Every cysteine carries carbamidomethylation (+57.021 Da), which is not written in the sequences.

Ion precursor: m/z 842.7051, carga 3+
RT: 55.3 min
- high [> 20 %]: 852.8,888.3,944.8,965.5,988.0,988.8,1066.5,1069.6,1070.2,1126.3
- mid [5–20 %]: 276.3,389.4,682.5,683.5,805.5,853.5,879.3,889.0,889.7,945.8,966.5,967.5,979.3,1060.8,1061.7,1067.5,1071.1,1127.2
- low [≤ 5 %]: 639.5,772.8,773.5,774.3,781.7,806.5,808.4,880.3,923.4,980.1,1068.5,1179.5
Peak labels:
ion	m/z
y5	682.5
y7 +PW	965.5
y8 +T	1066.5
y9 +I	1179.5
y12^2 +NDH	773.5
y14^2 +GT	852.8
y15^2 +A	888.3
y16^2 +L	944.8
y17^2 +S	988.0
y18^2 +Y	1069.6
y19^2 +I	1126.3
b2 +CD	276.3
b3 +I	389.4
b5 +YS	639.5
b14^2	781.7
y17-18^2	979.3
y18-18^2	1060.8
b7-18	805.5
y5 isotope	683.5
y7 isotope	966.5
y8 isotope	1067.5
Hits:
  CDIYSLAGTNDHITPWPSCYR | 99%
PTMs: only the fixed ones
Formula: C110H160N30O35S2
Calculated mass: 2525.1104 Da
Bonds covered: 11 of 20
Source protein: Poly(3-hydroxyalkanoate) polymerase 1 (phaA, Q88D25)
Residues: 441-461
Organism: Pseudomonas putida
Stretches of unproven order: C1-D2, G8-T9, N10-H12, P15-W16, P17-R21

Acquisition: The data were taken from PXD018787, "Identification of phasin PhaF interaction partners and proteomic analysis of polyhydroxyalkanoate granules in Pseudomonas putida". Taxon: Pseudomonas putida KT2440. The sample: strain: KT2440; material: PHA granules; medium: M63 nitrogen-limited minimal medium with 15 mM sodium octanoate; time: 24 hours; extract: sucrose gradient granule isolation. Protein cleavage by trypsin. Which instrument and fragmentation? LTQ Orbitrap Velos and CID. Fragments were measured at unit resolution, so match them within 0.5 m/z.